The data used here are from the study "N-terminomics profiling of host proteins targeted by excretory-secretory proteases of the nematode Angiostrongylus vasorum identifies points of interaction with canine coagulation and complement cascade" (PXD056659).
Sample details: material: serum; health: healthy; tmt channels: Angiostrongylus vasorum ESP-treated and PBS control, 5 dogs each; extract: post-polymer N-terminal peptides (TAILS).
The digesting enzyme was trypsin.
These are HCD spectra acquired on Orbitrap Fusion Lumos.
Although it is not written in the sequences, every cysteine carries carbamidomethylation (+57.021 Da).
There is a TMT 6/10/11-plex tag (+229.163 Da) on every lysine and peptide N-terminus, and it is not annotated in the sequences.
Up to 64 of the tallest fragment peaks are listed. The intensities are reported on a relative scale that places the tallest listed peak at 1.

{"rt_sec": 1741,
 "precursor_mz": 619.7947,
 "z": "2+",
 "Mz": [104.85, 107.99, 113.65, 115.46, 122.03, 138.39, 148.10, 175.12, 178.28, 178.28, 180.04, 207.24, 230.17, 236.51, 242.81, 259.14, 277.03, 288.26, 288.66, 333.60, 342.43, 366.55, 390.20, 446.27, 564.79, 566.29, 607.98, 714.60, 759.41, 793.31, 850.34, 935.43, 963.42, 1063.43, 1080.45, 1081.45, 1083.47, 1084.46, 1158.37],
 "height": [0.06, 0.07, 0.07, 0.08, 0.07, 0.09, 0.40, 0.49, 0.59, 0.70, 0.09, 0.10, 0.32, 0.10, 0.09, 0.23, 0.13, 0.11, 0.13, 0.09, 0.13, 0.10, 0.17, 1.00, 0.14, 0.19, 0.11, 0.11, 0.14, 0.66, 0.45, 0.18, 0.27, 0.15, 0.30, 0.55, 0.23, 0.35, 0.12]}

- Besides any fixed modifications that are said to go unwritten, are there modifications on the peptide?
  Nope.

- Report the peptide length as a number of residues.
  8 amino acid residues.

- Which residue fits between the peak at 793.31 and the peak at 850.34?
  It works out to 57.03, which fits glycine (G) (residue mass 57.02).

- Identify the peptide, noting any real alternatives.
  CCQDGLTR (0.98)

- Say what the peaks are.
  446.27: y(4), 793.31: b(4), 175.12: y(1), 850.34: b(5), 230.17: whole tag, 963.42: b(6), 259.14: y(2)-NH3, 935.43: a(6), 390.20: b(1)

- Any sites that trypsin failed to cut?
  No, none.

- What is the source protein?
  C4a anaphylatoxin (LOC481722, A0A8P0PB17, Canis lupus), residues 856 to 863 (other genes whose proteins hold it: 1).